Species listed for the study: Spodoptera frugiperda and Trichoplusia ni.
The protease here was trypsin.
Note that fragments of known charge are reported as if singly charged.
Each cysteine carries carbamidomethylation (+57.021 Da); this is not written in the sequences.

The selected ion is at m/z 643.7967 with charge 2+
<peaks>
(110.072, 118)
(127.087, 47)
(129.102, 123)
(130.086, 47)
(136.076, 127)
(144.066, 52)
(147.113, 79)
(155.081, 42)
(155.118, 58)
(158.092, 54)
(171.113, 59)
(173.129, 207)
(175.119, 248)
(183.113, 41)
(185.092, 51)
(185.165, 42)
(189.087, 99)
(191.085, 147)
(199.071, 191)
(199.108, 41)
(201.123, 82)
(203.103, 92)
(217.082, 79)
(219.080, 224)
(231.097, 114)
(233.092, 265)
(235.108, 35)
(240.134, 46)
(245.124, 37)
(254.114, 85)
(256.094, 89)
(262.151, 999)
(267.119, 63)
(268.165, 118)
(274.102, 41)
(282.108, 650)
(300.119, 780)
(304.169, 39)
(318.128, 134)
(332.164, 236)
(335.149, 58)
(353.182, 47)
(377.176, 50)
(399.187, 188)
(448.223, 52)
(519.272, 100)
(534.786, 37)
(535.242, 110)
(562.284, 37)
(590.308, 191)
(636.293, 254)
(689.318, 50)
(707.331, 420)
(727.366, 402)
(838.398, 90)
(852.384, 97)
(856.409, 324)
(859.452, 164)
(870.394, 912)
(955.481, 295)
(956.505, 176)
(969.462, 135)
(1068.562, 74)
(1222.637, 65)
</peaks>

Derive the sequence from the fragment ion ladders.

In neutral form, the 2+ precursor at m/z 643.7967 has a mass of 1285.579 Da.

Reading from the C-terminal end, the y series starts at water plus a proton (19.018):
y1 175.119: +156.101 = R
y2 262.151: +87.032 = S
y3 377.176: +115.025 = D
y5 535.242: +158.066 = a gap that could be A + S, or G + T
y6 636.293: +101.051 = T
y7 707.331: +71.038 = A
y8 870.394: +163.063 = Y
y9 969.462: +99.068 = V
Beyond the last y ion, up to the whole peptide (MH+): 317.12 = a gap that could be M + W

b ladder (N-terminus first), start = proton (1.007):
b2 217.082: +216.075 = a gap that could be D + T, or E + S
b3 318.128: +101.046 = T

From these steps alone: <gap 216.075>TVYAT<gap 158.066>DSR.

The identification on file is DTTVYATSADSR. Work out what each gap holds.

- DT: calculated 216.075, observed 216.075
- SA: calculated 158.069, observed 158.066
Its calculated mass is 1285.579 Da, and the precursor gives 1285.579.

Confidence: 99%
Annotation: Imm-Y = 136.076; y1-17 = 158.092; int(TV-28) = 173.129; y1 = 175.119; int(TV-18) = 183.113; int(TT-18) = 185.092; a2 = 189.087; b2-18 = 199.071; int(TV) = 201.123; int(TT) = 203.103; b2 = 217.082; int(YA) = 235.108; y2-17 = 245.124; int(SAD-18) = 256.094; y2 = 262.151; int(SAD) = 274.102; b3-18 = 300.119; b3 = 318.128; y3 = 377.176; b4-18 = 399.187; y5 = 535.242; y6 = 636.293; y7-18 = 689.318; y7 = 707.331; y8-18 = 852.384; y8 = 870.394; y9 = 969.462